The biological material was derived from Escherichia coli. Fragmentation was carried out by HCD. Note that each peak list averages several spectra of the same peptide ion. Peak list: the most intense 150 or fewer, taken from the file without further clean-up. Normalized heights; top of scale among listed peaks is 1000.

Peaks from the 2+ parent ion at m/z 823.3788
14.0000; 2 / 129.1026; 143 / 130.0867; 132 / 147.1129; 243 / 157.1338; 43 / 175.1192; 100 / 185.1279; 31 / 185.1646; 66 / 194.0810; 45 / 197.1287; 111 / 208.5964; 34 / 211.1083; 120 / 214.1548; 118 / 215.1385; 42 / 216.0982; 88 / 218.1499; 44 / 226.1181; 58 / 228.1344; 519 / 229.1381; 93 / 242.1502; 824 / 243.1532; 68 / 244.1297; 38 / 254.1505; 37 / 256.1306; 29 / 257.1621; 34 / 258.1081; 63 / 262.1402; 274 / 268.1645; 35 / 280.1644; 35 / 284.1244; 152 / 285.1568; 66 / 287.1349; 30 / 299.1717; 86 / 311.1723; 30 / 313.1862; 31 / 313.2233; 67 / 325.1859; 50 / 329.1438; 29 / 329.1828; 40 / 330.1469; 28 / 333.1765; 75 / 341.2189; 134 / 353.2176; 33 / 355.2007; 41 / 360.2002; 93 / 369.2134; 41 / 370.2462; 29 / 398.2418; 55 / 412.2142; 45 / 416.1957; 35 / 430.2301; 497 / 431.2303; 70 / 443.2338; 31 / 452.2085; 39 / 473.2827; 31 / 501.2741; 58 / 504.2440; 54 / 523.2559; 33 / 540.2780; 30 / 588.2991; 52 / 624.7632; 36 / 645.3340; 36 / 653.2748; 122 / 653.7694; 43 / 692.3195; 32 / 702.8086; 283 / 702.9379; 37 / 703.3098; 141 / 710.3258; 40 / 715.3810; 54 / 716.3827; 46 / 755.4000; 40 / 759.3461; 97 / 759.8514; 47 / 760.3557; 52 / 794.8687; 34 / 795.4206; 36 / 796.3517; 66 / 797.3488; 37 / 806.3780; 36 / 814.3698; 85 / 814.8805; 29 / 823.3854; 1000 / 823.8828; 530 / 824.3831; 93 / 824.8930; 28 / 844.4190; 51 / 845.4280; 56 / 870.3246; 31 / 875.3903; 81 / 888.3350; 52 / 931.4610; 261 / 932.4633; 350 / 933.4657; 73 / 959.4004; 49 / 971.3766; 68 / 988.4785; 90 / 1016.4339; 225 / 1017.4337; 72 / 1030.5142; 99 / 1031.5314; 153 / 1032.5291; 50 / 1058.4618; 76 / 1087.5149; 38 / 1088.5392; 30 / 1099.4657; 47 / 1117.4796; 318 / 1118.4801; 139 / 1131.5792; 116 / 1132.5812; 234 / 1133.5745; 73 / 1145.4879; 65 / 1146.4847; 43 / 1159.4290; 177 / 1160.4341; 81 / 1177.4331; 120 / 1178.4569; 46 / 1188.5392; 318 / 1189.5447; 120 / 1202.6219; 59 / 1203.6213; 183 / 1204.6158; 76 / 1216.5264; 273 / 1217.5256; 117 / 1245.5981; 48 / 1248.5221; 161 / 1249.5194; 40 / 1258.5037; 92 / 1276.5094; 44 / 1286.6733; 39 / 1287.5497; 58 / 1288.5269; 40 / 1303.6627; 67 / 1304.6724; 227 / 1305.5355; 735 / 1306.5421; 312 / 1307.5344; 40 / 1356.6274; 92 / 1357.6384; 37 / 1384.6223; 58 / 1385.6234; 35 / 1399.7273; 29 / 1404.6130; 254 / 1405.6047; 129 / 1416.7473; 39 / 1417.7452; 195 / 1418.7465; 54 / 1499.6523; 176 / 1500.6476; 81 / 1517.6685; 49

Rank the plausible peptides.
GAIVGMTGYGESAPADK, carrying a sodium ion in place of a proton (+21.982 Da) at an undetermined site
Match confidence: 99%
Other contenders: none found

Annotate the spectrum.
prec(2+) 823.3854 | b3 242.1502 | y13 1305.5355 | prec(2+) isotope 823.8828 | y4 430.2301 | a13 1188.5392 | y11 1117.4796 | y13 isotope 1306.5421 | y14(2+) 702.8086 | y2 262.1402 | b13 1216.5264 | y14 1404.6130 | y1 147.1129 | y10 1016.4339 | b16 1499.6523 | y12 1248.5221 | int PAD 284.1244 | y1-18 129.1026 | y14(2+) isotope 703.3098 | y11 isotope 1118.4801 | b4 341.2189 | y1-17 130.0867 | y14 isotope 1405.6047 | y13(2+) 653.2748 | a13 isotope 1189.5447 | a3 214.1548 | b13 isotope 1217.5256 | y15(2+) 759.3461 | prec(2+) 2nd isotope 824.3831 | a15 1356.6274 | prec-18(2+) 814.3698 | b16 isotope 1500.6476 | b11 1058.4618 | y3 333.1765 | y10 isotope 1017.4337 | y4 isotope 431.2303 | b3 isotope 243.1532 | a4 313.2233 | y8 796.3517 | b12 1145.4879 | b15 1384.6223 | y5 501.2741 | b5 398.2418 | y15(2+) 2nd isotope 760.3557 | y6 588.2991 | y9 959.4004 | y11-18 1099.4657 | y15(2+) isotope 759.8514 | y4-18 412.2142 | y13(2+) isotope 653.7694 | b12 isotope 1146.4847 | int AI-28 157.1338 | y12 isotope 1249.5194 | y13-17 1288.5269 | y13 2nd isotope 1307.5344 | y2-18 244.1297 | a15 isotope 1357.6384 | y8 isotope 797.3488 | y12(2+) 624.7632 | b15 isotope 1385.6234 | y16(2+) 794.8687 | int AI 185.1279 | int SAP 256.1306 | a5 370.2462 | prec-18(2+) isotope 814.8805 | prec(2+) 3rd isotope 824.8930

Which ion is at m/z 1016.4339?
The signal at m/z 1016.4339 is annotated y10: the last 10 residues (GYGESAPADK), charge 1+.